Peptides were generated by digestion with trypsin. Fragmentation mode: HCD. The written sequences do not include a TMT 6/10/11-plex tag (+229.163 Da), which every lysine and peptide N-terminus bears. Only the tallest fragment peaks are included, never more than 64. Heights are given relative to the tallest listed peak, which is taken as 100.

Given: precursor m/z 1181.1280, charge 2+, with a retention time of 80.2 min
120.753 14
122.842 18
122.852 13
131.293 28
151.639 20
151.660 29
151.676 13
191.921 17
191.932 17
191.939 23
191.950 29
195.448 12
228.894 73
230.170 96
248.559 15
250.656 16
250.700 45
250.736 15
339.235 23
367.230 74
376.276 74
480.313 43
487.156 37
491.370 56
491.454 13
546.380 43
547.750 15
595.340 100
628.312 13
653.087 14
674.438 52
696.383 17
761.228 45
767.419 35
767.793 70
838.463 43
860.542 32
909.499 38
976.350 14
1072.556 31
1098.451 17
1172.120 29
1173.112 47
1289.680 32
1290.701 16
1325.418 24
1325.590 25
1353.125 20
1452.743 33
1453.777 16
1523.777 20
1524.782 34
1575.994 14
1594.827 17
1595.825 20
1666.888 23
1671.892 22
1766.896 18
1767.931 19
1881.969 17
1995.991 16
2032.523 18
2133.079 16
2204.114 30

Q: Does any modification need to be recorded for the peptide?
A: No.

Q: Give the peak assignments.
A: y1 at 376.276, y3 at 546.380, y5 at 674.438, y7 at 860.542, y11 at 1289.680, y12 at 1452.743, y13 at 1523.777, y14 at 1594.827, y16 at 1766.896, y17 at 1881.969, b1 at 367.230, b2 at 480.313, b3 at 595.340, b4 at 696.383, b5 at 767.419, b6 at 838.463, b7 at 909.499, b8 at 1072.556, a1 at 339.235, parent-H2O^2+ at 1172.120, whole tag at 230.170, y13 13C at 1524.782, y14 13C at 1595.825

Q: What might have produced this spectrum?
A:
1. HIDTAAAYGNEESVGAGIK (very high)

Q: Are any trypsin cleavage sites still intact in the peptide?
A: No.